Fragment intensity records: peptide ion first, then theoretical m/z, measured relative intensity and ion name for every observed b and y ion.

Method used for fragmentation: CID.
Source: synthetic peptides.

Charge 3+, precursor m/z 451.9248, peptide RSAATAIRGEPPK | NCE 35
147.113	1	y1
158.092	1	b3^2
171.113	1	y3^2
244.135	3	b5^2
244.140	3	b2
244.166	3	y2
264.145	1	y5^2
279.653	1	b6^2
315.178	1	b3
336.195	1	b7^2
341.218	23	y3
342.195	4	y6^2
386.215	1	b4
398.737	1	y7^2
414.246	2	b8^2
434.256	1	y8^2
442.757	1	b9^2
470.261	1	y4
484.780	1	y9^2
487.262	1	b5
507.278	100	b10^2
520.298	1	y10^2
527.282	1	y5
555.804	19	b11^2
555.817	19	y11^2
558.299	1	b6
599.333	1	y12^2
604.331	2	b12^2
671.383	1	b7
683.383	1	y6
796.468	1	y7
827.485	1	b8
867.505	1	y8
884.506	1	b9
968.552	1	y9
1013.549	1	b10
1039.589	1	y10
1197.659	1	y12
1207.654	1	b12

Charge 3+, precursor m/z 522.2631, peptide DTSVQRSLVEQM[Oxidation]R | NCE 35
175.119	3	y1
217.082	13	b2
225.610	1	y3^2
290.131	4	y4^2
304.114	2	b3
322.154	6	y2
339.666	33	y5^2
344.175	1	b6^2
387.691	5	b7^2
396.208	2	y6^2
403.182	5	b4
439.724	2	y7^2
444.233	69	b8^2
450.213	27	y3
493.767	57	b9^2
517.774	1	y8^2
531.241	1	b5
558.288	10	b10^2
579.255	56	y4
581.803	45	y9^2
622.318	11	b11^2
631.338	20	y10^2
674.854	100	y11^2
678.324	76	y5
687.342	3	b6
695.835	3	b12^2
725.378	1	y12^2
774.374	3	b7
791.408	2	y6
878.440	2	y7
887.458	16	b8
986.527	3	b9
1115.569	1	b10
1261.668	1	y10

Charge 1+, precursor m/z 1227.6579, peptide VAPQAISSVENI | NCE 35
375.187	1	y3
396.224	1	b4
467.261	4	b5
474.256	2	y4
561.288	93	y5
580.345	18	b6
648.320	5	y6
667.377	37	b7
754.409	9	b8
761.404	4	y7
832.441	4	y8
853.478	27	b9
982.520	31	b10
1057.552	100	y10
1096.563	37	b11

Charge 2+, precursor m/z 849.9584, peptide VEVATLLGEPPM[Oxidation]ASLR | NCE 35
288.203	1	y2
328.187	1	b3
375.235	1	y3
399.224	1	b4
446.272	1	y4
458.731	1	y8^2
487.242	1	y9^2
500.271	1	b5
593.308	1	y5
600.326	1	y11^2
613.356	7	b6
650.850	1	y12^2
686.369	1	y13^2
690.360	2	y6
726.440	15	b7
783.461	7	b8
787.413	100	y7
800.424	1	y15^2
912.504	42	b9
916.456	14	y8
973.477	50	y9
1009.556	1	b10
1086.561	17	y10
1106.609	1	b11
1199.645	2	y11
1253.645	1	b12
1300.693	2	y12
1324.682	1	b13
1371.730	1	y13
1411.714	1	b14
1470.798	1	y14
1524.798	1	b15
1599.841	1	y15

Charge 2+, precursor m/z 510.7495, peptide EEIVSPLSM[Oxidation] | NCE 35
166.053	54	y1
253.085	58	y2
259.092	1	b2
366.169	19	y3
372.177	6	b3
463.222	22	y4
471.245	11	b4
550.254	20	y5
558.277	10	b5
649.323	3	y6
655.330	2	b6
762.407	2	y7
768.414	8	b7
855.446	100	b8
891.449	1	y8

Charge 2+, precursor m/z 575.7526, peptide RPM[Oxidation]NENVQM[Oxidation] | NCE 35
166.053	7	y1
254.161	14	b2
258.123	1	b4^2
294.112	39	y2
393.180	9	y3
429.200	7	b7^2
493.230	56	b8^2
507.223	14	y4
515.240	8	b4
636.266	1	y5
644.282	17	b5
750.309	7	y6
758.325	20	b6
857.393	100	b7
897.344	11	y7
985.452	97	b8

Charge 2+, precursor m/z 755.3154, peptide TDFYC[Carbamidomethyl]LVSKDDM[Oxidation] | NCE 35
217.082	1	b2
281.080	6	y2
355.655	1	y6^2
364.150	10	b3
396.107	8	y3
412.197	1	y7^2
492.212	1	y8^2
524.202	26	y4
527.214	7	b4
557.766	1	b9^2
573.744	2	y9^2
611.234	100	y5
615.279	2	b10^2
672.792	13	b11^2
687.244	10	b5
710.303	42	y6
800.328	18	b6
823.387	22	y7
899.397	48	b7
983.417	31	y8
986.429	11	b8
1114.524	10	b9
1146.481	13	y9
1229.551	18	b10
1293.549	3	y10
1344.578	25	b11
1408.576	1	y11

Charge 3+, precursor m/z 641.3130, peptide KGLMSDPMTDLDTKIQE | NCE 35
186.124	1	b2
259.144	2	b5^2
259.153	2	y4^2
276.119	3	y2
299.208	1	b3
365.184	1	b7^2
367.190	1	y6^2
389.203	2	y3
423.732	2	y7^2
430.248	2	b4
481.228	6	b9^2
481.245	6	y8^2
517.280	5	b5
517.298	5	y4
531.769	6	y9^2
538.741	8	b10^2
595.283	24	b11^2
597.290	1	y10^2
618.346	10	y5
632.307	10	b6
652.797	5	b12^2
703.321	8	b13^2
703.329	8	y12^2
729.360	1	b7
733.373	25	y6
746.845	1	y13^2
767.368	12	b14^2
812.366	1	y14^2
823.910	33	b15^2
846.457	3	y7
860.400	7	b8
887.939	100	b16^2
897.418	2	y16^2
961.448	6	b9
961.484	6	y8
1062.531	1	y9
1076.475	7	b10
1189.559	1	b11
1193.572	1	y10
1304.586	1	b12
1405.634	1	b13
1405.651	1	y12

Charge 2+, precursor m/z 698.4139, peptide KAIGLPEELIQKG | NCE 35
200.139	1	b2
204.134	2	y2
313.223	5	b3
332.193	4	y3
344.205	1	y6^2
355.216	4	b7^2
370.245	7	b4
419.737	1	b8^2
445.277	4	y4
457.253	2	y8^2
476.279	2	b9^2
483.329	54	b5
513.795	1	y9^2
532.821	1	b10^2
542.306	1	y10^2
558.361	8	y5
580.382	2	b6
596.850	1	b11^2
598.848	2	y11^2
634.366	1	y12^2
660.898	2	b12^2
687.404	5	y6
709.424	4	b7
816.446	2	y7
838.467	26	b8
913.499	100	y8
951.551	20	b9
1026.583	6	y9
1064.635	40	b10
1083.604	21	y10
1192.694	38	b11
1196.688	13	y11
1267.726	13	y12

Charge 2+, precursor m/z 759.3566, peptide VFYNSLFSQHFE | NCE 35
247.144	10	b2
295.129	6	y2
397.677	2	y6^2
410.207	6	b3
432.188	24	y3
454.219	1	y7^2
524.250	7	b4
560.246	9	y4
611.282	7	b5
612.296	13	b10^2
636.288	23	y10^2
647.278	100	y5
685.830	21	b11^2
709.822	9	y11^2
724.366	20	b6
794.347	73	y6
871.435	22	b7
907.431	29	y7
958.467	3	b8
994.463	34	y8
1086.526	10	b9
1108.506	27	y9
1223.584	10	b10
1271.569	34	y10
1370.653	2	b11
1418.638	1	y11